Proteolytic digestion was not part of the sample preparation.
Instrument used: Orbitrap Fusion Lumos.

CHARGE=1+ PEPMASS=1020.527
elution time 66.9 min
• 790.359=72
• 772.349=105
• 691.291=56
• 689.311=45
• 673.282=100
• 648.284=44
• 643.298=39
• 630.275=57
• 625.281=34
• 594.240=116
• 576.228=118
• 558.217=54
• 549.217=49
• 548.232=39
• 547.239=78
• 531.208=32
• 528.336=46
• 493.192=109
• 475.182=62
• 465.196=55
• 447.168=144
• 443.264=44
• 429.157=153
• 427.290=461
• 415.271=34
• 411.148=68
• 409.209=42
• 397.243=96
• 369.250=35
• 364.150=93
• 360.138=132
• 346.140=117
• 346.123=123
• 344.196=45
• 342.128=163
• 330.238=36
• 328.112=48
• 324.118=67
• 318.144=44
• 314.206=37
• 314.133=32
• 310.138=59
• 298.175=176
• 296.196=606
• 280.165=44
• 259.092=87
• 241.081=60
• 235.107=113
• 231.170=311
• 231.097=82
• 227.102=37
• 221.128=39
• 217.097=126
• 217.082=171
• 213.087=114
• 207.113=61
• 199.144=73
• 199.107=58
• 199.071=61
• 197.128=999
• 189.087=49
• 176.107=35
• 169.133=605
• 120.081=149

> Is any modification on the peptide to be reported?
Modifications to report: none.

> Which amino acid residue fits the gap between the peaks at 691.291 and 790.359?
Difference 99.068, in line with valine (V) (residue mass 99.068).

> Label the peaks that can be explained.
231.17 is y2 +VL, 330.24 is y3 +V, 427.29 is y4 +P, 528.34 is y5 +T, 235.11 is b2 +FS, 364.15 is b3 +E, 493.19 is b4 +E, 594.24 is b5 +T, 691.29 is b6 +P, 790.36 is b7 +V, 475.18 is b4-18, 576.23 is b5-18, 673.28 is b6-18, 772.35 is b7-18, 207.11 is a2, 465.20 is a4, 280.17 is internal-TPV-18, 296.20 is internal-PVV, 298.18 is internal-TPV, 328.11 is internal-SEE-18, 342.13 is internal-EET-18, 346.12 is internal-SEE, 360.14 is internal-EET, 397.24 is internal-TPVV, 447.17 is internal-SEET, 120.08 is Imm-F

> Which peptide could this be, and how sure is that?
FSEETPVVL (confident)

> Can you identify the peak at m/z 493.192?
m/z: 493.192 | Ion: b4 | Description: the first 4 residues (FSEE), charge 1+